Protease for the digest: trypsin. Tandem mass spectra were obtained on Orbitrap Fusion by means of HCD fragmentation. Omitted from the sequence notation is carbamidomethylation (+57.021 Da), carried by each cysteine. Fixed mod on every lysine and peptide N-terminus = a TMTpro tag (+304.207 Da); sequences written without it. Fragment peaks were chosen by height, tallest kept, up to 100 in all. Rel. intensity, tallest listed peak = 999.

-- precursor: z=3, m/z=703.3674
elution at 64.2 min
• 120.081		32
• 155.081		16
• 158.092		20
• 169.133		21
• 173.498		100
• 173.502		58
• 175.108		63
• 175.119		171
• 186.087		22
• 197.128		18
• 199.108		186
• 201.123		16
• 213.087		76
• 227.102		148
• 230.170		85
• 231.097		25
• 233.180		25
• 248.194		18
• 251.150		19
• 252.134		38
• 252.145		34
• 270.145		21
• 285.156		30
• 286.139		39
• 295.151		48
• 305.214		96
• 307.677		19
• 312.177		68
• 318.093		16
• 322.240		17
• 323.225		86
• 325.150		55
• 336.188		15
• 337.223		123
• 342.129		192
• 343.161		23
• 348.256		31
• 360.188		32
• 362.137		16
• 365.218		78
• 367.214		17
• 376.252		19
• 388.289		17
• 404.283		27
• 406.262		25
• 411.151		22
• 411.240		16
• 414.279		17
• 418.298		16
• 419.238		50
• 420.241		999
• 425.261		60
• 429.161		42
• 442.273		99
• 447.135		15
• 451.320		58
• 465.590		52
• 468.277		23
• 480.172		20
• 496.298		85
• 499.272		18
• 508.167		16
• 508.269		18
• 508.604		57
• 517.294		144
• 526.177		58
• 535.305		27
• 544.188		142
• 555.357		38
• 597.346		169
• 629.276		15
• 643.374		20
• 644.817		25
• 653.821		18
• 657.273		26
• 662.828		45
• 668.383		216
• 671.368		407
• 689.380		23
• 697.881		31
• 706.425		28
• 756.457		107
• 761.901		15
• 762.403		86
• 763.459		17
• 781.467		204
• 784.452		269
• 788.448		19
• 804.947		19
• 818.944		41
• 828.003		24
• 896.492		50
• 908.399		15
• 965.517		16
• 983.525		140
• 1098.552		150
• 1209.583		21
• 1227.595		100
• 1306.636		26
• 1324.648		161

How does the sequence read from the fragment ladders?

The precursor ion (m/z 703.3674, charge 3+) has a neutral mass of 2107.080 Da.

y ions, from the C-terminus, starting at water plus a proton (19.018):
y1 175.119: +156.101 = R
y2 312.177: +137.058 = H
y3 425.261: +113.084 = L/I
y4 496.298: +71.037 = A
y5 597.346: +101.048 = T
y6 668.383: +71.037 = A
y7 781.467: +113.084 = L/I
y8 896.492: +115.025 = D
y9 983.525: +87.033 = S
y10 1098.552: +115.027 = D
y11 1227.595: +129.043 = E
y12 1324.648: +97.053 = P
Going from the last y ion to the whole peptide (MH+): 783.44 = an unresolved gap

b ladder as read from the N-terminus, with a proton (1.007) as the base:
b1 420.241: +419.234 = D with the terminal +304.21
b2 517.294: +97.053 = P
b4 671.368: +154.074 = maybe G + P; order not shown
b5 784.452: +113.084 = L/I

Partial sequence: DP(154.074 Da)LPEDSDLATALHR. L is written for L/I.

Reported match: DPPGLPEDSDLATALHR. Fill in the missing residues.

154.074: PG, 154.074 by calculation
Calculated mass 2107.087 Da; observed 2107.080 Da.

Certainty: 99%
Marked peaks: b(1) 420.241; b(4) 671.368; b(5) 784.452; y(6) 668.383; y(7) 781.467; internal PED 342.129; internal PE-CO 199.108; y(1) 175.119; y(5) 597.346; y(12) 1324.648; y(10) 1098.552; internal PE 227.102; b(2) 517.294; internal PEDSD 544.188; y(9) 983.525; a(5) 756.457; y(11) 1227.595; cleaved tag 305.214; y(4) 496.298; internal PPGL 365.218; y(2) 312.177; y(3) 425.261; y(8) 896.492; y(2)-NH3 295.151; y(12)++ 662.828; internal PEDS 429.161; internal PPG 252.134; internal PEDSDL 657.273; y(12)-H2O 1306.636; y(11)-H2O 1209.583; a(4) 643.374; y(1)-NH3 158.092; internal LH 251.150; y(12)-H2O++ 653.821; y(7)-H2O 763.459; internal PG 155.081; internal DSD 318.093; y(9)-H2O 965.517; internal EDSD 447.135